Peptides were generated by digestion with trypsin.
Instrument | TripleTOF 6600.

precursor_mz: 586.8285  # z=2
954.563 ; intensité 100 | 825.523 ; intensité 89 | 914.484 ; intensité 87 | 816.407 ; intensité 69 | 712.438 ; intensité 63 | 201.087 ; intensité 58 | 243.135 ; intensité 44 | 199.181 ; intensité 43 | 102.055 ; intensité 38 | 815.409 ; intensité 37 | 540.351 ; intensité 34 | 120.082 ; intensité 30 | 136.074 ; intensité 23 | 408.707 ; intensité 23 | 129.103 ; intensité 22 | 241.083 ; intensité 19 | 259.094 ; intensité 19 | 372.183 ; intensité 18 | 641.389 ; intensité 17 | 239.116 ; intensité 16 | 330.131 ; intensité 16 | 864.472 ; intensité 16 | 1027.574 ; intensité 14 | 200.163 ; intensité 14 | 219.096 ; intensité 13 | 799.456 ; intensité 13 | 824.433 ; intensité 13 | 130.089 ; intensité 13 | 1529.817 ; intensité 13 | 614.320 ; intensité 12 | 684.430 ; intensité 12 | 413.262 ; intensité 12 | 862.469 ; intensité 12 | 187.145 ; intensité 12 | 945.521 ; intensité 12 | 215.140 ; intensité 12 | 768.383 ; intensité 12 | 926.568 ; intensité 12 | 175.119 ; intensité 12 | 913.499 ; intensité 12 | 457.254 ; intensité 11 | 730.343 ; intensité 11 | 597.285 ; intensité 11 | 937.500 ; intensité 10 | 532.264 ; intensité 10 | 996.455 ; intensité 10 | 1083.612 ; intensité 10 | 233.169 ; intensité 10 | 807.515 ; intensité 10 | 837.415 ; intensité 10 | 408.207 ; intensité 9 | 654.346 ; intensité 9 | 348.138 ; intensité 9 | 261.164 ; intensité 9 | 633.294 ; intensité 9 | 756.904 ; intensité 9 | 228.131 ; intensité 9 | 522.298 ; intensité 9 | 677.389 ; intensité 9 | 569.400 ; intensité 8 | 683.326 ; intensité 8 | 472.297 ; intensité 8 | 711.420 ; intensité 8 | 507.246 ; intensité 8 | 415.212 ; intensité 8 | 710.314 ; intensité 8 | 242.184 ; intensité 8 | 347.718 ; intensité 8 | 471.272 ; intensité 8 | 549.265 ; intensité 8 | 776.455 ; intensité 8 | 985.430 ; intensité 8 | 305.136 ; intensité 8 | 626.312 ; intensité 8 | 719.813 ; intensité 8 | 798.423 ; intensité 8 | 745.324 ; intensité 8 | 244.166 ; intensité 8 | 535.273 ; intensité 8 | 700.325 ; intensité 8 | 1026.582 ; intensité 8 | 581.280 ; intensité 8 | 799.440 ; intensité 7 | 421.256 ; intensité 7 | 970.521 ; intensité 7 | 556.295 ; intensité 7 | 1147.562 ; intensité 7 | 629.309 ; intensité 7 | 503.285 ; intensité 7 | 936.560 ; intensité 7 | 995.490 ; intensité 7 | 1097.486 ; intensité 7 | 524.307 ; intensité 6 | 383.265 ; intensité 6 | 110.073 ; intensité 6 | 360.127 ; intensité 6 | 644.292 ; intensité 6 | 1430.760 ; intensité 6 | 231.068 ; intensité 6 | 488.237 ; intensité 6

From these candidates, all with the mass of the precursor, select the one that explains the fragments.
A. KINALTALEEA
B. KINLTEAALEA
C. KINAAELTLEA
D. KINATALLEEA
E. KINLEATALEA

Option A, KINALTALEEA. Number of matched b and y ions: 11 for A, 4 for B, 4 for C, 8 for D and 4 for E.

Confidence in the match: 99%
Peak annotations: y(2) 219.096 | y(3) 348.138 | y(5) 532.264 | b(2) 242.184 | b(5) 540.351 | b(6) 641.389 | b(7) 712.438 | b(8) 825.523 | b(8)²⁺ 413.262 | b(9) 954.563 | b(10) 1083.612 | y(2)-H2O 201.087 | y(3)-H2O 330.131 | b(7)-H2O²⁺ 347.718 | b(8)-H2O 807.515 | b(9)-H2O 936.560 | a(9) 926.568 | imm. E 102.055